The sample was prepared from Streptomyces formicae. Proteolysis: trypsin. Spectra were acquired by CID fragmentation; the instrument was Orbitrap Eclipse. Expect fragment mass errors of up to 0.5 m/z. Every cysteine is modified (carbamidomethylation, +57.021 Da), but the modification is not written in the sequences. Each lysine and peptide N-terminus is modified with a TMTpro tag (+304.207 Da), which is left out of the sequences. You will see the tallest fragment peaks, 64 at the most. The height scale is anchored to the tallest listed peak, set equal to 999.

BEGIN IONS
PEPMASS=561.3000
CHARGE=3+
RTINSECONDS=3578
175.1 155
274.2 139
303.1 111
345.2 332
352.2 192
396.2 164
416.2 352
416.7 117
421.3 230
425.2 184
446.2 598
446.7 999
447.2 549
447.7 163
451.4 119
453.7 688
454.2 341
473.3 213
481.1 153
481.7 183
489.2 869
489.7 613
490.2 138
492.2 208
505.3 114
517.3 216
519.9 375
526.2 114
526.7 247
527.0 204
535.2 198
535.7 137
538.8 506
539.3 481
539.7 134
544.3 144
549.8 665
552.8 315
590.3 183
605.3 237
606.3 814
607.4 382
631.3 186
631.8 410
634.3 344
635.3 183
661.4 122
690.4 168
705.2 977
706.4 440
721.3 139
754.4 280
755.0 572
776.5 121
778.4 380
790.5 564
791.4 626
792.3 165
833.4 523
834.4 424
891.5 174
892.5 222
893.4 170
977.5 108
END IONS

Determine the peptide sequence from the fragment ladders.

In neutral form, the 3+ precursor at m/z 561.3000 has a mass of 1680.878 Da.

Stepping through the y ions from the C-terminus, beginning from water plus a proton (19.018):
y1 175.1: +156.1 = R
y2 274.2: +99.1 = V
y3 421.3: +147.1 = F
y4 492.2: +70.9 = A
y5 606.3: +114.1 = N
y7 776.5: +170.2 = a mass that would fit A + V, or G + L/I
y8 833.4: +56.9 = G
From: last y ion; to: whole peptide (MH+); difference: 848.5 = a stretch that the mass alone does not identify

Beginning at a proton (1.007), read the b ions from the N-terminus:
b2 505.3: +504.3 = a mass that would fit A + E, or L/I + S, or T + V, after taking off the terminal +304.21
b3 634.3: +129.0 = E
b4 721.3: +87.0 = S
b? 977.5: +256.2 = a gap consistent with Q + Q

Given the precursor mass, the b ion at 721.3 and the y ion at 833.4 break bonds that are 128.2 apart: Q
Given the precursor mass, the b ion at 977.5 and the y ion at 776.5 break bonds that are 71.1 apart: A
Given the precursor mass, the b ion at 977.5 and the y ion at 606.3 break bonds that are 99.1 apart: V

Together the steps give [504.3]ESQGAVNAFVR, with each open stretch written as its mass.

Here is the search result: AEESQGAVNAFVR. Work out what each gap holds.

504.3: (+304.21)-AE, 504.287 by calculation
The peptide's calculated mass is 1680.876 Da.

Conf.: 99%
Fragment matches:
  175.1 y1
  274.2 y2
  421.3 y3
  492.2 y4
  606.3 y5
  776.5 y7
  833.4 y8
  481.7 y9 2+
  505.3 b2
  634.3 b3
  721.3 b4
  453.7 b6 2+
  977.5 b7
  489.2 b7 2+
  538.8 b8 2+
  631.8 b10 2+
  754.4 b12 2+
  705.2 y6 or b11 2+
  607.4 y5 isotope
  635.3 b3 isotope